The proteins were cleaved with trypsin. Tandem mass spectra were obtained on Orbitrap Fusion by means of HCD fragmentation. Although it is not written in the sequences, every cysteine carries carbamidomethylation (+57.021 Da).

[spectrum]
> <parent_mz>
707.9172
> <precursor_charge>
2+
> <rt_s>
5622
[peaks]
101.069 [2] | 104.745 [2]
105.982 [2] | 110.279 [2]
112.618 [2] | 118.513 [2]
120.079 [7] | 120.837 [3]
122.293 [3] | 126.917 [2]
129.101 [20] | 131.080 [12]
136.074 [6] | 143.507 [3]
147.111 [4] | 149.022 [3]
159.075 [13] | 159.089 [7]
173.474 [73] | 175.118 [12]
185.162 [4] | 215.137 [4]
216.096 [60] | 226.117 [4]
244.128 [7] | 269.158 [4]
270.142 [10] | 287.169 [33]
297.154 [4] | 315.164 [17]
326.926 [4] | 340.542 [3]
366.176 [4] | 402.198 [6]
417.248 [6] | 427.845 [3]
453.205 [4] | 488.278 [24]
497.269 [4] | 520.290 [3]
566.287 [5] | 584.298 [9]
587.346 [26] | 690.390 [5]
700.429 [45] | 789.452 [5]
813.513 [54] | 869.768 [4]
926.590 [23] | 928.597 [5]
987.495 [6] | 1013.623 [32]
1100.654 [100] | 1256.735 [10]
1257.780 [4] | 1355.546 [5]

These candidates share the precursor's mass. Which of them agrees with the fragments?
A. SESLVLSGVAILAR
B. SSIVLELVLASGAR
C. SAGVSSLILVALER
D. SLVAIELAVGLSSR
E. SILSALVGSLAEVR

Final answer: C, SAGVSSLILVALER. How many b and y ions does each candidate match? 1 for A, 1 for B, 14 for C, 1 for D and 2 for E.

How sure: 0.99
Ion assignments: 131.080 is a2 | 159.075 is b2 | 175.118 is y1 | 216.096 is b3 | 226.117 is internal GVS-H2O | 244.128 is internal GVS | 287.169 is a4 | 297.154 is b4-H2O | 315.164 is b4 | 402.198 is b5 | 417.248 is y3 | 488.278 is y4 | 584.298 is b7-H2O | 587.346 is y5 | 700.429 is y6 | 813.513 is y7 | 926.590 is y8 | 1013.623 is y9 | 1100.654 is y10 | 1256.735 is y12